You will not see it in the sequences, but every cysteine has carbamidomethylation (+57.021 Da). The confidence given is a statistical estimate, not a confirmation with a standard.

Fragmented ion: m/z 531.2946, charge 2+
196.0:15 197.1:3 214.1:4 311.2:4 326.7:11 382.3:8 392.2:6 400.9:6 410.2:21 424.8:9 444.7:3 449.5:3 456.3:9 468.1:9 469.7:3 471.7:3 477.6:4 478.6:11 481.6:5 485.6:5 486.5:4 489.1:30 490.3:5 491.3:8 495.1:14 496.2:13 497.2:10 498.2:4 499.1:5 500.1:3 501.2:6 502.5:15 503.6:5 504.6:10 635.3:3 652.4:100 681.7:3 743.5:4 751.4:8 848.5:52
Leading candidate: [Formyl]-GKPVPVHGSR [0.45]; GK[Formyl]PVPVHGSR [0.40]
From protein: 2',3'-cyclic-nucleotide 3'-phosphodiesterase (Cnp, P13233)
Species: Rattus norvegicus
Peaks accounted for under the best match:
- b2-H2O, 196.0
- b2, 214.1
- b3, 311.2
- y6++, 326.7
- a4, 382.3
- b4-H2O, 392.2
- b4, 410.2
- y8++, 424.8
- y4, 456.3
- y6-NH3, 635.3
- y6, 652.4
- b7, 743.5
- y7, 751.4
- y8, 848.5

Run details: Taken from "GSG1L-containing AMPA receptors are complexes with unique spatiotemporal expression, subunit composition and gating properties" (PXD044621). The sample analysed here came from Rattus norvegicus. Recorded for this sample: material: brain membranes; extract: affinity purified protein complexes, in-gel tryptic digest. Proteins were digested with trypsin. Acquisition was done on LTQ Orbitrap Elite. Fragment masses are of low resolution, good to about 0.5 m/z.